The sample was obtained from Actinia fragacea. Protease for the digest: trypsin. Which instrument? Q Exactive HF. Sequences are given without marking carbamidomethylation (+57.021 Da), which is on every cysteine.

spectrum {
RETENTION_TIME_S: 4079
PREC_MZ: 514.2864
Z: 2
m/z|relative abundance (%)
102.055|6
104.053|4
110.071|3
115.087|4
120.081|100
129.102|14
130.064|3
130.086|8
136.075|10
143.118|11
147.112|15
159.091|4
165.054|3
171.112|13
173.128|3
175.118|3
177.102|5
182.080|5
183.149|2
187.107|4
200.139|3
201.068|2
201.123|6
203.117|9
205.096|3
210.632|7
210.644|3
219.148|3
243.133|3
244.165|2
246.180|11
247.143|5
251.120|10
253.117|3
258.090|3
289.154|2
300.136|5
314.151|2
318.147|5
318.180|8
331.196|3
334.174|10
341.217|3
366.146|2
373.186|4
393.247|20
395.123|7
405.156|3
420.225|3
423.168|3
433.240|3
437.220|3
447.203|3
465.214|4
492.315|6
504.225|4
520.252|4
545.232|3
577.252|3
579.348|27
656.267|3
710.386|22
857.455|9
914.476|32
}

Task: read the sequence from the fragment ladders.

Precursor (2+) at m/z 514.2864: neutral mass 1026.558 Da.

y series, C-terminal residue first, counted from water plus a proton (19.018):
y1 147.112: +128.094 = K
y2 246.180: +99.068 = V
y3 393.247: +147.067 = F
y4 492.315: +99.068 = V
y5 579.348: +87.033 = S
y6 710.386: +131.038 = M
y7 857.455: +147.069 = F
y8 914.476: +57.021 = G
Difference between MH+ and the last y ion: 113.09 = L/I

Beginning at a proton (1.007), read the b ions from the N-terminus:
b2 171.112: +170.105 = a mass that would fit A + V, or G + L/I
b3 318.180: +147.068 = F

Peptide match LGFMSVFVK; calc. mass 1026.557 Da. The mass differences alone cannot distinguish L from I.

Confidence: high, 99%
Explained peaks:
104.053	immonium M
120.081	immonium F
129.102	y1-18
130.086	y1-17
143.118	a2
147.112	y1
171.112	b2
177.102	int. GF-28
187.107	int. SV
205.096	int. GF
219.148	int. VF-28
246.180	y2
247.143	int. VF
300.136	int. MSV-18
318.147	int. MSV
318.180	b3
334.174	int. SVF
366.146	int. FMS
393.247	y3
420.225	y7-18^2
423.168	int. GFMS
433.240	int. SVFV
465.214	int. FMSV
492.315	y4
579.348	y5
710.386	y6
857.455	y7
914.476	y8